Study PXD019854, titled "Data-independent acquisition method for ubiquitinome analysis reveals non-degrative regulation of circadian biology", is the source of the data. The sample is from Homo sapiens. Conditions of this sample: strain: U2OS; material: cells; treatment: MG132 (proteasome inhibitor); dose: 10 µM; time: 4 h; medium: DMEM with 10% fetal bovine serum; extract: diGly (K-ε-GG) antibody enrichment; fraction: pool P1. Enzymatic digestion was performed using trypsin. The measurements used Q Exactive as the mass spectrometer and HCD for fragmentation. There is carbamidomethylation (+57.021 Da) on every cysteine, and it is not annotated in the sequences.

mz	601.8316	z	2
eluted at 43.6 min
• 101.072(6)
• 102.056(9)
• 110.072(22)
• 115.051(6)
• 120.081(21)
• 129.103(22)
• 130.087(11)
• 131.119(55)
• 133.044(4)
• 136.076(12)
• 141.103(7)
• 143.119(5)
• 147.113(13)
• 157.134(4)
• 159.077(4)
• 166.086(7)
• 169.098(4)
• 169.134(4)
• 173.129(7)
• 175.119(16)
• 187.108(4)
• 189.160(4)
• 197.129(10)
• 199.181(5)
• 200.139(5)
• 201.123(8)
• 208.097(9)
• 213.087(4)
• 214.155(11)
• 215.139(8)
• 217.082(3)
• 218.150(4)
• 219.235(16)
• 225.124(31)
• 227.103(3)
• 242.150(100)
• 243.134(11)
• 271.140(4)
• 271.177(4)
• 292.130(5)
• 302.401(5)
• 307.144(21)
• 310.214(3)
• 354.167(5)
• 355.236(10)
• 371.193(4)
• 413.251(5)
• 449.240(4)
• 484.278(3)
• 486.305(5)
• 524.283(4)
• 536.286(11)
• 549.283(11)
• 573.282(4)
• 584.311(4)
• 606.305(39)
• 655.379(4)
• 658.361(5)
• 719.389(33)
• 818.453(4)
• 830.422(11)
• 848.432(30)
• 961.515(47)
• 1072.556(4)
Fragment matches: 147.113 -> y1, 307.144 -> y2, 549.283 -> y3, 606.305 -> y4, 719.389 -> y5, 848.432 -> y6, 961.515 -> y7, 242.150 -> b2, 355.236 -> b3, 484.278 -> b4, 129.103 -> y1-H2O, 130.087 -> y1-NH3, 830.422 -> y6-H2O, 1072.556 -> y8-NH3, 536.286 -> y8-H2O++, 225.124 -> b2-NH3, 214.155 -> a2, 215.139 -> internal-IE-CO, 243.134 -> internal-IE, 371.193 -> internal-QIE, 413.251 -> internal-LGK(+114.04), 573.282 -> internal-LGK(+114.04)C, 101.072 -> immonium Q, 102.056 -> immonium E, 133.044 -> immonium C(cam)
Peptide: LQIELGK(+114.04)CK
Match probability: 99%
Calculated monoisotopic mass: 1201.6489 Da
Mass error: -0.2 ppm
Explained intensity: 60%
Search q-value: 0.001
Source protein: Lamin-B1 (LMNB1, P20700)
Location: 103-111
Species: Homo sapiens
Order taken from the database: L1-Q2